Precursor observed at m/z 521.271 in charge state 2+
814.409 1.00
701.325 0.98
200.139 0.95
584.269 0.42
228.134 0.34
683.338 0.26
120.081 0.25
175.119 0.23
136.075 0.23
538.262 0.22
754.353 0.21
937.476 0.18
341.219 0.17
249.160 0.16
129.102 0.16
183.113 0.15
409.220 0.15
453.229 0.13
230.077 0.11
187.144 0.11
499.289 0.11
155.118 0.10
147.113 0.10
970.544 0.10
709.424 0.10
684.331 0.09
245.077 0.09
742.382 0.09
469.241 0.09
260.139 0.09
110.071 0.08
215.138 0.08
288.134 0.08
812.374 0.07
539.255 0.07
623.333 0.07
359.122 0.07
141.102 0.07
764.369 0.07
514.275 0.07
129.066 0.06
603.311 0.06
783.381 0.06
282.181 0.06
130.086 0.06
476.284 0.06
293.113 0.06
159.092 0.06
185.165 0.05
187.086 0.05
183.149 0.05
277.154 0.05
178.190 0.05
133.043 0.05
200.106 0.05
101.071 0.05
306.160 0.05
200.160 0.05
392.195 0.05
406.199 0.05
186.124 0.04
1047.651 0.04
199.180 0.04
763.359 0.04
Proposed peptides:
1) NLLYEYAR	almost certain
Matched intensity: 49%
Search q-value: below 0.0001
Taxon: Homo sapiens
Neutral mass: 1040.527 Da
Order not fixed by the main ion series: N1-L2, Y6-A7
Peak assignments: y6 at 814.409; y5 at 701.325; a2 at 200.139; b2 at 228.134; y1 at 175.119; immonium Y at 136.075; y4 at 538.262; b3 at 341.219; internal-LY-CO at 249.160; y3 at 409.220; internal-YE at 293.113; internal-LY at 277.154; y3-NH3 at 392.195; internal-LYE at 406.199

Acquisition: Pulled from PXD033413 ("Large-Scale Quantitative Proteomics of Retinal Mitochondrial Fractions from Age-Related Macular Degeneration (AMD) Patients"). The biological source of the sample is Homo sapiens. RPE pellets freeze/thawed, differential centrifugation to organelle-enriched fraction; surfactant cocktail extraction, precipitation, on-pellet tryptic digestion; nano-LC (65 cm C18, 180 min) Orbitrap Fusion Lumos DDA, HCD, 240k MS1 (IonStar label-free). The proteins were cleaved with trypsin. Recorded on Orbitrap Fusion Lumos.